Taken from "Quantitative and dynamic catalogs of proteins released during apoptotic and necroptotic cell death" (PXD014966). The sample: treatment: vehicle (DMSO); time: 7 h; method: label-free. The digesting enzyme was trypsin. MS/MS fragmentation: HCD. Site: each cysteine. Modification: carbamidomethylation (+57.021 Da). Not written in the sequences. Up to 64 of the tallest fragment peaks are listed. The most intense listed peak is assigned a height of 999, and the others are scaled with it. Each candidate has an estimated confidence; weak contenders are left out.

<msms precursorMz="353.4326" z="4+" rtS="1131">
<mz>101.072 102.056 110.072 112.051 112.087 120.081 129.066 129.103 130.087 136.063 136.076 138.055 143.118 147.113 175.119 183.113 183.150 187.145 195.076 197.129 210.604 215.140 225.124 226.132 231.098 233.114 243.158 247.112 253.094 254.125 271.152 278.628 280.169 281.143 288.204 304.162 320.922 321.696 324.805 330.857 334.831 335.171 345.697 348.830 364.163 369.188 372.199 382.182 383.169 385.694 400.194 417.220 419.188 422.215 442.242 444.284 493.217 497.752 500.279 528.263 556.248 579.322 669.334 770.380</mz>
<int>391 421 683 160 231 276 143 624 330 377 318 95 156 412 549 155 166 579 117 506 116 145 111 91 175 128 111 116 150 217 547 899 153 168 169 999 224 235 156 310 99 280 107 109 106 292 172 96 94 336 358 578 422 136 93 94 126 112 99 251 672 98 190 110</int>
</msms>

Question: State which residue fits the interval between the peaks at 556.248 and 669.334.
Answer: Between the peaks lies a gap of 113.086, matching leucine or isoleucine (L/I), for which the residue mass is 113.084.

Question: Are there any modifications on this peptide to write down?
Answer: No modification to report.

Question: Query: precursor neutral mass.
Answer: 1409.701 Da, found by subtracting 1.00728 from the m/z and multiplying the difference by 4.

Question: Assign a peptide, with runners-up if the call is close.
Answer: {"RNEQLTLHDER": 0.99}

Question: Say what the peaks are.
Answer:
y1	175.119
y2	304.162
y3	419.188
y4	556.248
y4++	278.628
y5	669.334
y5++	335.171
y6	770.380
y6++	385.694
b2	271.152
b3	400.194
y8-NH3++	497.752
b2-NH3	254.125
b3-H2O	382.182
b3-NH3	383.169
a2	243.158
a3	372.199
internal-LT-CO	187.145
internal-LT-H2O	197.129
internal-LT	215.140
internal-HD	253.094
imm(Q)	101.072
imm(E)	102.056
imm(H)	110.072
imm(R-NH3)	112.087

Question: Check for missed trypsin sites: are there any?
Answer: 1, after R1.

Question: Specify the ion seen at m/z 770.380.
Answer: The peak at m/z 770.380 is the ion y6, which here means the last 6 residues (TLHDER), charge 1+.

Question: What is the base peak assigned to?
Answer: The peak at m/z 304.162 is the ion y2, which here means the last 2 residues (ER), charge 1+.